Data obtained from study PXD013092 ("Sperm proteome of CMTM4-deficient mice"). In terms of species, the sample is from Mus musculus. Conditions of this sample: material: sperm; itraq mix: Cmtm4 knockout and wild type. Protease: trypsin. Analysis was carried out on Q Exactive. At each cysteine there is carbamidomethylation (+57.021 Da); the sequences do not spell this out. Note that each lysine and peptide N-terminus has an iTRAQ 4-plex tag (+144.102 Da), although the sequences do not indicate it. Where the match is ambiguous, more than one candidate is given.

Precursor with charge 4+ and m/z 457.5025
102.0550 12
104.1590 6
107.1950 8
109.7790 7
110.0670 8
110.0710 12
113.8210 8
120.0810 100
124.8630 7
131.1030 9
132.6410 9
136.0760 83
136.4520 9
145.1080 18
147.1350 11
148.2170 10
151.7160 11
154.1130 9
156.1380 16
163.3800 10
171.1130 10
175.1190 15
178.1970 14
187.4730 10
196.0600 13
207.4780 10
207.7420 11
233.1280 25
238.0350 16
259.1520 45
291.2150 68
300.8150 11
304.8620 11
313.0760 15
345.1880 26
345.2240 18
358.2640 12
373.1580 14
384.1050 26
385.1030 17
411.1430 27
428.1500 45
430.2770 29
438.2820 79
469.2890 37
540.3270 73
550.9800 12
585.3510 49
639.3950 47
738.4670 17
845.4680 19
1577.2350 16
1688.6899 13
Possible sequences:
#1 NPLAVVEDPYFFK | 0.99
Elemental formula: C83[13C]6H131N17[15N]2O22
Backbone bonds with an ion: 9 of 12
Source protein: Leucine rich repeat containing 37 (Lrrc37, A2A9H6)
Neutral mass: 1825.981 Da
Stretches of unproven order: P2-L3, E7-D8, P9-Y10
Identified fragments:
102.0550 12 immonium E
104.1590 6 ?
107.1950 8 ?
109.7790 7 ?
110.0670 8 ?
110.0710 12 ?
113.8210 8 ?
120.0810 100 immonium F
124.8630 7 ?
131.1030 9 ?
132.6410 9 ?
136.0760 83 immonium Y
136.4520 9 ?
145.1080 18 intact tag
147.1350 11 ?
148.2170 10 ?
151.7160 11 ?
154.1130 9 ?
156.1380 16 ?
163.3800 10 ?
171.1130 10 internal AV
175.1190 15 ?
178.1970 14 ?
187.4730 10 ?
196.0600 13 ?
207.4780 10 ?
207.7420 11 ?
233.1280 25 ?
238.0350 16 ?
259.1520 45 b1
291.2150 68 y1
300.8150 11 ?
304.8620 11 ?
313.0760 15 ?
345.1880 26 ?
345.2240 18 ?
358.2640 12 ?
373.1580 14 ?
384.1050 26 ?
385.1030 17 ?
411.1430 27 ?
428.1500 45 ?
430.2770 29 ?
438.2820 79 y2
469.2890 37 b3
540.3270 73 b4
550.9800 12 ?
585.3510 49 y3
639.3950 47 b5
738.4670 17 b6
845.4680 19 y5
1577.2350 16 ?
1688.6899 13 ?